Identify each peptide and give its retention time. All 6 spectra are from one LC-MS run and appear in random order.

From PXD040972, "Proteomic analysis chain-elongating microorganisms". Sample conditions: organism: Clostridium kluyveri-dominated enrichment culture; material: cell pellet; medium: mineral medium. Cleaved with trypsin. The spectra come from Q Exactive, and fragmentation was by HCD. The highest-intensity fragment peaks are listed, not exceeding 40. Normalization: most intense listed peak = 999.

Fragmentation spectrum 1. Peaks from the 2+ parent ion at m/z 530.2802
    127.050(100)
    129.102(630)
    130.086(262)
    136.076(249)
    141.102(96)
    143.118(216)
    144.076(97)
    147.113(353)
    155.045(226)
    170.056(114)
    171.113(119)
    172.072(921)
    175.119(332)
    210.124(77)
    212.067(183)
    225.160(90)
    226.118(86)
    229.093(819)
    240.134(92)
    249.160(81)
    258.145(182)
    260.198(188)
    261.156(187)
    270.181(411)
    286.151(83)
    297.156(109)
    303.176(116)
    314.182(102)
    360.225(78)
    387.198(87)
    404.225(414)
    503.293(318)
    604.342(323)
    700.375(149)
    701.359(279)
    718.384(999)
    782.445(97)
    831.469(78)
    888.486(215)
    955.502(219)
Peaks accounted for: 143.118 int GI-CO; 144.076 a2; 155.045 b2-NH3; 171.113 int GI; 172.072 b2; 175.119 y1; 212.067 b3-NH3; 229.093 b3; 286.151 y2-NH3; 303.176 y2; 387.198 y3-NH3; 404.225 y3; 503.293 y4; 604.342 y5; 700.375 y6-H2O; 701.359 y6-NH3; 718.384 y6; 831.469 y7; 888.486 y8
Sequences that fit:
  NGGINTVTQR, 99%
Retention time: 16.3 min

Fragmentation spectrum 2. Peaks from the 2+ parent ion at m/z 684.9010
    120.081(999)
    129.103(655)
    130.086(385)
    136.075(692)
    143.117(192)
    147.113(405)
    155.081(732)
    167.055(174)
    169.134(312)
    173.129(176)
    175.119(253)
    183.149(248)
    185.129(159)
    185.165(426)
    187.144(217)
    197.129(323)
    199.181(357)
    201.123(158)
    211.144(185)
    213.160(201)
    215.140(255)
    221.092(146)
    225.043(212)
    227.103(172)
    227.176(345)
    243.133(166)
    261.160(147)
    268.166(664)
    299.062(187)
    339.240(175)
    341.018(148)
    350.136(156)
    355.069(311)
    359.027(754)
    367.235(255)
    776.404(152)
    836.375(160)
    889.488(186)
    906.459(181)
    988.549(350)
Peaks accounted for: 129.103 y1-H2O; 130.086 y1-NH3; 147.113 y1; 183.149 a2; 211.144 b2; 268.166 b3; 367.235 int PGIV; 776.404 y7; 889.488 y8; 988.549 y9
Sequences that fit:
  IPGIVLMENAAIK, 99%
Retention time: 97.1 min

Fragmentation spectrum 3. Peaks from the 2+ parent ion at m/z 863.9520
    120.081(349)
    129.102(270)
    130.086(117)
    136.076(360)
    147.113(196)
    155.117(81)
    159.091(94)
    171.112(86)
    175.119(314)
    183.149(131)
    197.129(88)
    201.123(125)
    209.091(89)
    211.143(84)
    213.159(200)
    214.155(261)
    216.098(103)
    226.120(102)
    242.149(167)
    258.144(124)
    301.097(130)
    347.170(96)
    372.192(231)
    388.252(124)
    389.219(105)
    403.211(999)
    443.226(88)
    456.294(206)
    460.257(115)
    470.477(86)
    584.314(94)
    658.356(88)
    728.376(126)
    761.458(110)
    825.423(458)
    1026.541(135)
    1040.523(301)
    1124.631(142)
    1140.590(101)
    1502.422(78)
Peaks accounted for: 120.081 Imm-F; 175.119 y1; 183.149 int PI-CO; 201.123 int VT; 211.143 int PI; 214.155 a2; 216.098 int TN; 242.149 b2; 347.170 int FAQ; 372.192 b3-NH3; 389.219 b3; 403.211 y3; 443.226 b4-NH3; 460.257 b4; 728.376 y6; 825.423 y7; 1040.523 y9
Sequences that fit:
  QLFAQVTNPPIDPMR, 99%
Retention time: 96.7 min

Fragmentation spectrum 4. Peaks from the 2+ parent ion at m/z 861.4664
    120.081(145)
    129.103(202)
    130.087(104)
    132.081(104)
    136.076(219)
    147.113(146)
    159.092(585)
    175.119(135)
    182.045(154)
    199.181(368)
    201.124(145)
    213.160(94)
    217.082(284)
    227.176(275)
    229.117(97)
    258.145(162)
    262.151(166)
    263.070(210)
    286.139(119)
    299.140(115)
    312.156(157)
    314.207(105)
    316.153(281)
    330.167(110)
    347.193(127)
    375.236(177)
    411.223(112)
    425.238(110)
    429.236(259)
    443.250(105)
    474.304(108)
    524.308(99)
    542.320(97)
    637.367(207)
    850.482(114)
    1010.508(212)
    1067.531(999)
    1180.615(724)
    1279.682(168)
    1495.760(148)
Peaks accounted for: 136.076 Imm-Y; 175.119 y1; 199.181 a2; 201.124 int LS; 213.160 int VL; 217.082 int SE; 227.176 b2; 229.117 int EV; 262.151 y2; 312.156 int LSE-H2O; 314.207 b3; 316.153 int SEV; 330.167 int LSE; 375.236 y3; 425.238 b4-H2O; 429.236 int LSEV; 443.250 b4; 474.304 y4; 524.308 b5-H2O; 542.320 b5; 637.367 y5; 850.482 y7; 1010.508 y8; 1067.531 y9; 1180.615 y10; 1279.682 y11; 1495.760 y13
Sequences that fit:
  ILSEVLGC[+57.0215]NVYVISR, 99%
Retention time: 100.2 min

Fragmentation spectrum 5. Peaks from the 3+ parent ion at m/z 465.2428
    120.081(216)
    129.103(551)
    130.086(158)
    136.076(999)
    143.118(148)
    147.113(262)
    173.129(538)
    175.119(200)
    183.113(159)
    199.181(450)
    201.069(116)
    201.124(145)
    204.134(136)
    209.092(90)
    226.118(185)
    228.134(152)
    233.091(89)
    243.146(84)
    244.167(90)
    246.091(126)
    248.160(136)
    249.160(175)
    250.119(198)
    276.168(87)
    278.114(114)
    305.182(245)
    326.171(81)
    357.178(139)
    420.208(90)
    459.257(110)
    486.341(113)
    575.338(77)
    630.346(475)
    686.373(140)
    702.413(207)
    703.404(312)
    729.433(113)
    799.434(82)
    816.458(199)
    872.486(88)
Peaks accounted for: 129.103 y1-H2O; 130.086 y1-NH3; 136.076 Imm-Y; 147.113 y1; 204.134 y2; 246.091 b2; 305.182 y3; 326.171 int PLD; 420.208 y4; 630.346 y6; 872.486 y8
Sequences that fit:
  MNYLNKPLDTGK, 99%
Retention time: 41.0 min

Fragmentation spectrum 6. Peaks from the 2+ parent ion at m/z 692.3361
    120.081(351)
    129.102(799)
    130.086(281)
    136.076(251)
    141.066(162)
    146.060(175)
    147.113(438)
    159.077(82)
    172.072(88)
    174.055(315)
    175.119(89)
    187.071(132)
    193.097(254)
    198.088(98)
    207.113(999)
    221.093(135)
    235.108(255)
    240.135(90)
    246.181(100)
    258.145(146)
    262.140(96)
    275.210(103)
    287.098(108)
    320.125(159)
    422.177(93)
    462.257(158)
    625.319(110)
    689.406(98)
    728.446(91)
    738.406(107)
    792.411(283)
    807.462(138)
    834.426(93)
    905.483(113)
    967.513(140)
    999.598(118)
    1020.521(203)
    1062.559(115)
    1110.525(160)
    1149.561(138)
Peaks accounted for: 120.081 Imm-F; 129.102 y1-H2O; 130.086 y1-NH3; 147.113 y1; 207.113 a2; 235.108 b2; 275.210 y2; 792.411 y7; 1020.521 y9; 1149.561 y10
Sequences that fit:
  SFEDLTSDDVKK, 99%
Retention time: 42.3 min